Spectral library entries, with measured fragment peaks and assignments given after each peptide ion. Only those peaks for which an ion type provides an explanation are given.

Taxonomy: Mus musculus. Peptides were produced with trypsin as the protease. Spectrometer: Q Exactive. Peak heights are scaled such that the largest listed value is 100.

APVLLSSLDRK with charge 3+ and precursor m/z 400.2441
1. 84.081	10 Imm-K-NH3
2. 86.097	100 Imm-L/I
3. 129.102	7 y1-H2O
4. 141.103	19 a2
5. 147.113	5 y1
6. 152.111	6 y2²⁺
7. 169.097	11 b2
8. 169.134	35 internal PV-CO
9. 185.165	14 internal VL-CO
10. 197.129	18 internal PV
11. 199.181	21 internal LL-CO
12. 213.160	13 internal VL
13. 227.175	8 internal LL
14. 268.166	5 b3
15. 303.215	9 y2
16. 309.683	2 y5²⁺
17. 310.212	12 internal PVL
18. 353.199	5 y6²⁺
19. 376.566	6 y10³⁺
20. 376.899	7 y10³⁺ iso1
21. 409.741	5 y7²⁺
22. 418.241	13 y3
23. 466.282	7 y8²⁺
24. 515.818	3 y9²⁺
25. 531.324	7 y4
26. 618.360	10 y5
27. 705.391	28 y6
28. 818.470	13 y7
29. 931.552	5 y8
Certainty: secure, 99%

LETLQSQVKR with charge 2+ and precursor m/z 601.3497
1. 84.045	11 Imm-E-H2O
2. 84.082	45 Imm-K-NH3
3. 86.097	100 Imm-L/I
4. 101.072	18 Imm-Q
5. 102.056	12 Imm-E
6. 158.093	5 y1-NH3
7. 175.119	59 y1
8. 215.140	44 a2
9. 243.134	40 b2
10. 326.170	6 b3-H2O
11. 344.180	15 b3
12. 480.289	9 y8²⁺
13. 617.374	20 y5
14. 745.434	21 y6
15. 959.567	19 y8
Certainty: secure, 99%